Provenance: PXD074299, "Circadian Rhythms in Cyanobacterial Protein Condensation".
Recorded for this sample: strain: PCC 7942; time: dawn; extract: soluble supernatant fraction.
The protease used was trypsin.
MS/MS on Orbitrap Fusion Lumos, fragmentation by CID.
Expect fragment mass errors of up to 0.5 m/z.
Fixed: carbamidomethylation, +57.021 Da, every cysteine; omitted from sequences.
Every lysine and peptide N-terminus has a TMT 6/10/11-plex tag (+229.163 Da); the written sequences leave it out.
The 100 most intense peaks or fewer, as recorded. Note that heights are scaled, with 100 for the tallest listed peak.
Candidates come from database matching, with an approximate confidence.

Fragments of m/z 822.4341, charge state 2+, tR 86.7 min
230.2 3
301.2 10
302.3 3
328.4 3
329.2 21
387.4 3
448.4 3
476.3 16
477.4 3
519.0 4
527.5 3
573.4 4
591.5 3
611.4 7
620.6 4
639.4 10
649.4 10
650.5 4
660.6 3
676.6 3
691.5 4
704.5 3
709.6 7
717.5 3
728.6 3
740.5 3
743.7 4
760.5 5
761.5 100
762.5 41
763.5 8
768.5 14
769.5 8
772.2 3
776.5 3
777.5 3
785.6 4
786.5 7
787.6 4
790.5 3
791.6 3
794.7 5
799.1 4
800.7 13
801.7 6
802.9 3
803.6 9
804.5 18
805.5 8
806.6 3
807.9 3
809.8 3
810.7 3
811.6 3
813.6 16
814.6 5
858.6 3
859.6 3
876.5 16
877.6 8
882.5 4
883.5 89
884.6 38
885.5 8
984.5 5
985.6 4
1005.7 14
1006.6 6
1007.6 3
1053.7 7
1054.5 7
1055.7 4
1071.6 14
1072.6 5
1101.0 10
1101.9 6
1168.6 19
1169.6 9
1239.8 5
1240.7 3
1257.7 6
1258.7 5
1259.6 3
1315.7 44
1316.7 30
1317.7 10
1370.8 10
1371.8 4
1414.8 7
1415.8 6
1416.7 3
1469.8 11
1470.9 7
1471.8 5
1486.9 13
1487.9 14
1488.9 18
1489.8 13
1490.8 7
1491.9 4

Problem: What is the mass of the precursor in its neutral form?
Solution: 1642.854 Da, where the mass equals 2 times (m/z − 1.00728).

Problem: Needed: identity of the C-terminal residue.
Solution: Arginine, symbol R.

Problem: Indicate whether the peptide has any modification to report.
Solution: Nope.

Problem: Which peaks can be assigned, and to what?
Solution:
ion	m/z
y3	387.4
y4	573.4
y6	761.5
y7	876.5
y8	1005.7
y9	1168.6
y10	1315.7
b1	329.2
b2	476.3
b3	639.4
b4	768.5
b5	883.5
b6	984.5
b7	1071.6
b8	1257.7
b9	1370.8
b10	1469.8
y7-H2O	858.6
y10-H2O++	649.4
a1	301.2
a2	448.4
a3	611.4
a4	740.5
p-H2O++	813.6
b2 M+1	477.4
y6 M+1	762.5
b4 M+1	769.5
y7 M+1	877.6
b5 M+1	884.6
b6 M+1	985.6
y8 M+1	1006.6
b7 M+1	1072.6
y9 M+1	1169.6
b8 M+1	1258.7
y10 M+1	1316.7
b9 M+1	1371.8
b10 M+1	1470.9

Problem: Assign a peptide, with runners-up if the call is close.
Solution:
1. VFYEDTSWLVR - near certain

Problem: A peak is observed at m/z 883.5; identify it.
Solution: The identity of the m/z 883.5 peak is b5: the first 5 residues (VFYED), charge 1+.